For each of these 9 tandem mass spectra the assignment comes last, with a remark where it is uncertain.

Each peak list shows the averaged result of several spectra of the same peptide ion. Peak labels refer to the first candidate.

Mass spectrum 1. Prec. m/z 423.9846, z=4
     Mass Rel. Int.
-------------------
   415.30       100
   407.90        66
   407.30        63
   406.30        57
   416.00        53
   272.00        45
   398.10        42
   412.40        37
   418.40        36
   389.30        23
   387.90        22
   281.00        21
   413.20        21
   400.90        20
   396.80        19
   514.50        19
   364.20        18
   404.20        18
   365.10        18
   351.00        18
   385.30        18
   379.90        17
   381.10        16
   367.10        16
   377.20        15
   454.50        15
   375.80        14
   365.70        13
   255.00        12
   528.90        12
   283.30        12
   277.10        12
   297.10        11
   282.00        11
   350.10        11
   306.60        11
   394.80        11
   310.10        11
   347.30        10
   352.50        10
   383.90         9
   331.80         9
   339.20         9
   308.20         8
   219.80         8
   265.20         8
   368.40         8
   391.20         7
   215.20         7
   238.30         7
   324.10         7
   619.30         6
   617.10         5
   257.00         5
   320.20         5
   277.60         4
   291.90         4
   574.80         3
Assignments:
407.90,b_8^2+
272.00,a_3
Interpretation: LSVEALNSLTGEFKGK
Confidence: 60%

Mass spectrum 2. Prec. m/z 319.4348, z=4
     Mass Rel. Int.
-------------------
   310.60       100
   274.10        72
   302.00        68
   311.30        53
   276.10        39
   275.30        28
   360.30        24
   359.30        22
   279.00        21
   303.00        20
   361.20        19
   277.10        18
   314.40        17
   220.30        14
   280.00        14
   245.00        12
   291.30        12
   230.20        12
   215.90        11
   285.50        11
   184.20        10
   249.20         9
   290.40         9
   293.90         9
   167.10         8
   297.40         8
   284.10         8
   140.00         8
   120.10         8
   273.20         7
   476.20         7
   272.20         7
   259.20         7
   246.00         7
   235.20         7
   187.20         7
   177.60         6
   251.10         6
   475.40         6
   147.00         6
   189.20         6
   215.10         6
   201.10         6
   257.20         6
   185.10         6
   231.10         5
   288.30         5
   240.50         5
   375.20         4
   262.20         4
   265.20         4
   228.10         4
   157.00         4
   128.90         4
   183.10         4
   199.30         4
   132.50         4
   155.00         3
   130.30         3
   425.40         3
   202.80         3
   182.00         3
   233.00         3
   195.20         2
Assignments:
360.30,y_3 +ANR
Interpretation: ANKSSKLVSANR
Confidence: 85%
PTMs: none | Bond coverage: 1 of 11 | Protein's organism: Homo sapiens | Order not fixed by the main ion series: A1-S9, A10-R12

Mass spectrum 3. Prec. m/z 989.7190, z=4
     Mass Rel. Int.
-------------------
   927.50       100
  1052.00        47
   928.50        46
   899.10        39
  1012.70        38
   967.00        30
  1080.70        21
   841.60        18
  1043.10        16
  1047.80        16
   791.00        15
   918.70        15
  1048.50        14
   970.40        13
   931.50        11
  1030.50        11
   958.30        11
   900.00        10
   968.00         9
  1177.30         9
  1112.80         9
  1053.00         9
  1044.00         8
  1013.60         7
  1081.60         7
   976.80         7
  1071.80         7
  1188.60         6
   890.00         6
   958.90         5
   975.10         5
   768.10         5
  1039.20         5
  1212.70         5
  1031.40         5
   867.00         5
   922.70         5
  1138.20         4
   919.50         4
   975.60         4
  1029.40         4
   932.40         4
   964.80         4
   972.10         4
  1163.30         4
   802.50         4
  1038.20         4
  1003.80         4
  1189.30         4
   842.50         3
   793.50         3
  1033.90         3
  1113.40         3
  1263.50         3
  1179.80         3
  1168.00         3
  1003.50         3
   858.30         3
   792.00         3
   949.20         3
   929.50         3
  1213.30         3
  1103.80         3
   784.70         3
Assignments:
791.00,y_15^2+
841.60,y_16^2+ +T
899.10,y_17^2+ +D
927.50,y_18^2+ +G
1012.70,y_20^2+ +GI
1048.50,y_21^2+ +A
1112.80,y_22^2+ +E
1177.30,y_23^2+ +E
931.50,b_18^2+
967.00,b_19^2+ +A
1052.00,b_21^2+ +GI
1080.70,b_22^2+ +G
1030.50,b_10-17
1043.10,b_21-18^2+
1031.40,b_10-17 iso1
Interpretation: QAAAQPHTEIPEGTTAEEAGIGDTPSLEDEAAGHVTQAR
Confidence: 90%
PTMs: none | Bond coverage: 8 of 38 | Order not fixed by the main ion series: Q1-A16, G20-I21, P25-R39

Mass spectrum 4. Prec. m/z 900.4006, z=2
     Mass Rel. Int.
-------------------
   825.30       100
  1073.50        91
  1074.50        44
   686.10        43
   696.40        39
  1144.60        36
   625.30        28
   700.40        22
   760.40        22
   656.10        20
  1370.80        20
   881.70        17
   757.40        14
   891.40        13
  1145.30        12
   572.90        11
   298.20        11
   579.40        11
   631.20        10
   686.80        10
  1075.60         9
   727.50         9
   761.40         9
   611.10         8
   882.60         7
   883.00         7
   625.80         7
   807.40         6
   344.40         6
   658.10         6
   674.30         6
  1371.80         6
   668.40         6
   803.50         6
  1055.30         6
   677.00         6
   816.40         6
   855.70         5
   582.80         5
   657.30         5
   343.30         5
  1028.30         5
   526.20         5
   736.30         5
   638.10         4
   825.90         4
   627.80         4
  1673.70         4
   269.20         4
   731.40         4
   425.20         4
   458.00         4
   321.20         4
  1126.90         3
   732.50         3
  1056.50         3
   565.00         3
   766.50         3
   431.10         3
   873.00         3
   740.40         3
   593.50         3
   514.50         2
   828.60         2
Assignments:
343.30,y_3 +PVK
631.20,y_5 +C[+57.0215]K
760.40,y_6 +E
1073.50,y_9 +PTD
1144.60,y_10 +A
572.90,y_10^2+
1370.80,y_12 +PE
686.10,y_12^2+
816.40,y_14^2+ +TC[+57.0215]
656.10,b_6
727.50,b_7 +A
638.10,b_6-18
891.40,precursor-18^2+
761.40,y_6 iso1
1074.50,y_9 iso1
1371.80,y_12 iso1
Interpretation: E[-18.0106]GTC[+57.0215]PEAPTDEC[+57.0215]KPVK
Confidence: 90%
PTMs: cyclisation to pyroglutamate on E1, carbamidomethylation on C4 and carbamidomethylation on C12 | Bond coverage: 7 of 15 | Protein's organism: Homo sapiens | Order not fixed by the main ion series: E1-G2, T3-C4, P5-E6, P8-D10, C12-K13, P14-K16

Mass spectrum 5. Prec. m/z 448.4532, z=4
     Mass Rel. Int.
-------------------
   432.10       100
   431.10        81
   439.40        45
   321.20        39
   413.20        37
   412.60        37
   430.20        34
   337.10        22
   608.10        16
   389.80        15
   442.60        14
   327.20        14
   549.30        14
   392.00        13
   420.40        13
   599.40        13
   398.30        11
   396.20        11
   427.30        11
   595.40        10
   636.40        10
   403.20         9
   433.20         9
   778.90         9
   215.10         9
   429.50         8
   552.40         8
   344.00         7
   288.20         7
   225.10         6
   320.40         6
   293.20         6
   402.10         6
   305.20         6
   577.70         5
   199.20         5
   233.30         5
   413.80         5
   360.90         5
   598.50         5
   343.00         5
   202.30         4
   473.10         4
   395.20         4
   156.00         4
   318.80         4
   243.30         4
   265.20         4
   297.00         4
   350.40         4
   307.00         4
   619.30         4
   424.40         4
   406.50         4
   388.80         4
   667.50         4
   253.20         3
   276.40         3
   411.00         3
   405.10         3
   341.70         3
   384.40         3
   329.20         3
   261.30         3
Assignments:
307.00,y_2 +C[+57.0215]K
595.40,y_4 +KC[+57.0215]
412.60,y_6^2+ +VE
Interpretation: AVMDDFAAFVEKC[+57.0215]C[+57.0215]K
Confidence: 85%
PTMs: carbamidomethylation on C13 and carbamidomethylation on C14 | Bond coverage: 3 of 14 | Protein's organism: Homo sapiens | Order not fixed by the main ion series: A1-F9, V10-E11, K12-C13, C14-K15

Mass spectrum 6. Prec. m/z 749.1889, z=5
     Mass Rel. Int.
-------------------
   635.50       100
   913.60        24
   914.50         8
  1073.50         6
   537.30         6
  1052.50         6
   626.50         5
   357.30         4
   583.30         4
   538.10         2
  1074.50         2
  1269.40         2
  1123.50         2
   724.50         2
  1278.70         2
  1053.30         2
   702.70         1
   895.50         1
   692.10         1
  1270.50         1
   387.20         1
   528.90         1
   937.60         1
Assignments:
913.60,y_8
1073.50,y_9 +C[+57.0215]
537.30,y_9^2+
1269.40,y_11 +PV
635.50,y_11^2+
357.30,b_3 +ERA
583.30,b_5 +LI
914.50,y_8 iso1
1074.50,y_9 iso1
1270.50,y_11 iso1
Interpretation: ERALIDMYIEGIADLGEMILLLPVC[+57.0215]PPEEKDAK
Confidence: 60%

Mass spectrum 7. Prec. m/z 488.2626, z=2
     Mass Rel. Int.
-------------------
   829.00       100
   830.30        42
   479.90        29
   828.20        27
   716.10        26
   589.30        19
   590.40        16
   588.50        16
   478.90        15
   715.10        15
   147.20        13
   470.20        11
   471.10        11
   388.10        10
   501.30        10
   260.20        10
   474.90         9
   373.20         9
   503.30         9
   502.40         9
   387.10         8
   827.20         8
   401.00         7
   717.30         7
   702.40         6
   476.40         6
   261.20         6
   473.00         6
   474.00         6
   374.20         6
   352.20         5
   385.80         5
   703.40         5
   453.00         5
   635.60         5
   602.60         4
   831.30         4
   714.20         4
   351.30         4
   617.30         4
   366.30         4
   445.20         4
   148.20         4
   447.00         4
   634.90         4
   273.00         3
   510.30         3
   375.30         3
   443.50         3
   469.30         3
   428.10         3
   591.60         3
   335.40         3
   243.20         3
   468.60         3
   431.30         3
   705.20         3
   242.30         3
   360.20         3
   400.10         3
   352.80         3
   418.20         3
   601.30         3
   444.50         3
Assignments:
147.20,y_1 +K
260.20,y_2 +L
373.20,y_3 +L
501.30,y_4 +Q
588.50,y_5 +S
830.30,y_7 +EL
388.10,b_3 +[+42.0106]-CEL
474.90,b_4 +S
716.10,b_6 +QL
243.20,y_2-17
360.20,a_3
831.30,y_7 iso1
Interpretation: [+42.0106]-CELSQLLK
Confidence: 99%
PTMs: acetylation on the N-terminus | Bond coverage: 6 of 7 | Protein's organism: Homo sapiens | Order not fixed by the main ion series: E2-L3

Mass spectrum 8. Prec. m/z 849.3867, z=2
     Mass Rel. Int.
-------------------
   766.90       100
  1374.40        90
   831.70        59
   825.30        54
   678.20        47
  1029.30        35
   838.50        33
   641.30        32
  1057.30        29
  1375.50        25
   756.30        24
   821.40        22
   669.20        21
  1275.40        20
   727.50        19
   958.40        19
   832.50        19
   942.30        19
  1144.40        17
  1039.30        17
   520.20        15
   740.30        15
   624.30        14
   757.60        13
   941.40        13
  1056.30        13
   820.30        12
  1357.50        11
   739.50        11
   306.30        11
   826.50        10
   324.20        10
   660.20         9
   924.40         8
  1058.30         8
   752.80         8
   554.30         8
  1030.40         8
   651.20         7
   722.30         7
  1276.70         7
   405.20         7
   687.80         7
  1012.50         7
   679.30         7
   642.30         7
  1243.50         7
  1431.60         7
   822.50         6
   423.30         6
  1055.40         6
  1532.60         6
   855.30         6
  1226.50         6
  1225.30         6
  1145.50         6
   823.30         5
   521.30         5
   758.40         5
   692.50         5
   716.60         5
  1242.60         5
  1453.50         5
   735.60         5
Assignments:
423.30,y_4
554.30,y_5 +M
669.20,y_6 +D
740.30,y_7 +A
942.30,y_9 +VC
1057.30,y_10 +D
1243.50,y_11 +W
1357.50,y_12 +N
641.30,b_5
756.30,b_6 +D
855.30,b_7 +V
958.40,b_8 +C
1029.30,b_9 +A
1144.40,b_10 +D
1275.40,b_11 +M
1374.40,b_12 +V
1431.60,b_13 +G
1532.60,b_14 +T
405.20,y_4-18
651.20,y_6-18
722.30,y_7-18
924.40,y_9-18
1039.30,y_10-18
1225.30,y_11-18
1453.50,y_13-18
624.30,b_5-17
941.40,b_8-17
1012.50,b_9-17
324.20,y_3 or b_3-17
642.30,b_5 iso1
1030.40,b_9 iso1
1058.30,y_10 iso1
1145.50,b_10 iso1
1375.50,b_12 iso1
Interpretation: LLNNWDVCADMVGTF
Confidence: 99%
PTMs: none | Bond coverage: 12 of 14 | Protein's organism: Homo sapiens | Order not fixed by the main ion series: L1-N3

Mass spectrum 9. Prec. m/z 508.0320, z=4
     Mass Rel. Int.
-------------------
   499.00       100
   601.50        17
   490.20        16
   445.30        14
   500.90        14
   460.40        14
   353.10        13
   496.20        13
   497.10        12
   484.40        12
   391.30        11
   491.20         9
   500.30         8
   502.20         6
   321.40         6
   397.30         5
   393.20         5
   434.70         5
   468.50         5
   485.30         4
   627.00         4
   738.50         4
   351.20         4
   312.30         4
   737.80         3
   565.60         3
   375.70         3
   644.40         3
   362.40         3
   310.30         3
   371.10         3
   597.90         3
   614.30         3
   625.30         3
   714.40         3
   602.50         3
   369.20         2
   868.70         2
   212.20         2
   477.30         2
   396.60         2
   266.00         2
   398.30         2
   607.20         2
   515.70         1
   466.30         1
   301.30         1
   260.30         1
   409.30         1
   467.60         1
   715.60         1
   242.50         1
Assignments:
460.40,y_4
601.50,y_16^3+
Interpretation: VKTLTGKEIEIDIEPTDK
Confidence: 90%
PTMs: none | Bond coverage: 2 of 17 | Protein's organism: Homo sapiens | Order not fixed by the main ion series: V1-K2, T3-E14, P15-K18

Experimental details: Sampled organism(s): Homo sapiens. Fragmented using CID. Fragment m/z values are accurate only to about 0.5.